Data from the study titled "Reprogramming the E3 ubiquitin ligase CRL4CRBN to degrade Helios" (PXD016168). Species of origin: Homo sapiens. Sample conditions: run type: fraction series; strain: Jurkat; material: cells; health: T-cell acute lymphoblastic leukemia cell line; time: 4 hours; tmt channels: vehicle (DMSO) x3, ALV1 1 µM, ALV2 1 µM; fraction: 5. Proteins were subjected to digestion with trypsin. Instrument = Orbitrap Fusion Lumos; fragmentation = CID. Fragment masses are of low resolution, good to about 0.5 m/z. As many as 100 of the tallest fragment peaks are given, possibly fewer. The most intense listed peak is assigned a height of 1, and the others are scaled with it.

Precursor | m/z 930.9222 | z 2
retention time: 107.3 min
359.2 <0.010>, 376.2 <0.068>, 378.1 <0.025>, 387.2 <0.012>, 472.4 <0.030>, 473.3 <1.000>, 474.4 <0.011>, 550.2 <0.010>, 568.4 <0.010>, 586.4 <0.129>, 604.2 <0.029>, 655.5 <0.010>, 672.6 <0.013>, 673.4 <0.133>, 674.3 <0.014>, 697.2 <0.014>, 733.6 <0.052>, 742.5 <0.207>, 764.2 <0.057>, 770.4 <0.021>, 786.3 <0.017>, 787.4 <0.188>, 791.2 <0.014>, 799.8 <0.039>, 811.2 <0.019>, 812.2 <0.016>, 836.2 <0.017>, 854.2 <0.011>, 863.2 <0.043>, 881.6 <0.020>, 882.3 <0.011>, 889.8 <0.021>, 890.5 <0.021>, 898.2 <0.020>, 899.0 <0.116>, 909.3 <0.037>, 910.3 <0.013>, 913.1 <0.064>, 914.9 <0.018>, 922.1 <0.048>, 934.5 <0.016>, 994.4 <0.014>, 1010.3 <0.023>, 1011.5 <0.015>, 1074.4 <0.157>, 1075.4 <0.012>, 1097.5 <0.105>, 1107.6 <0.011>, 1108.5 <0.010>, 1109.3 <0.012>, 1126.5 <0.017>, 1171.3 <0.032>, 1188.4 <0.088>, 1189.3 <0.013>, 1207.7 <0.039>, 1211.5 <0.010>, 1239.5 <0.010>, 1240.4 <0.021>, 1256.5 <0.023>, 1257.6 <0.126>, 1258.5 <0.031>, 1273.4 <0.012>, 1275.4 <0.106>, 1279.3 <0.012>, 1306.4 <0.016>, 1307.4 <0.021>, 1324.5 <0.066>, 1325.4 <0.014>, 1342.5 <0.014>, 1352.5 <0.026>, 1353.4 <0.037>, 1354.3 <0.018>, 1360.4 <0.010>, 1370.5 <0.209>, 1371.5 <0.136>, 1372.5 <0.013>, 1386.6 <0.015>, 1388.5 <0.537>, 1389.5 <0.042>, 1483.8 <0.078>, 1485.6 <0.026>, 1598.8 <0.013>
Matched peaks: {"y1": 376.2, "y2": 473.3, "y3": 586.4, "y4": 673.4, "y5": 787.4, "y7": 1097.5, "y8": 1257.6, "y10": 1483.8, "y10²⁺": 742.5, "y11²⁺": 799.8, "b3": 378.1, "b5": 604.2, "b6": 764.2, "b8": 1074.4, "b9": 1188.4, "b10": 1275.4, "b11": 1388.5, "b12": 1485.6, "y5-NH3": 770.4, "b7-H2O": 909.3, "b9-NH3": 1171.3, "b11-H2O": 1370.5, "precursor-H2O²⁺": 922.1, "y2 13C": 474.4, "y4 13C": 674.3, "b7-H2O 13C": 910.3, "b8 13C": 1075.4, "b9 13C": 1189.3, "b11 13C": 1389.5}
Rank 1: M[Oxidation]DDPEC[Carbamidomethyl]YFNSLPK[TMT6plex]
Confidence: confident
Lower-ranked matches: none close
Modified residues: oxidation on M1, carbamidomethylation on C6 and a TMT 6/10/11-plex tag on K13
Error: +1.4 ppm
Intensity explained: 74%
Cleavages seen: 9 of 12
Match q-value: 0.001
Observed mass: 1859.830 Da
Stretches of unproven order: M1-D2, P4-E5, Y7-F8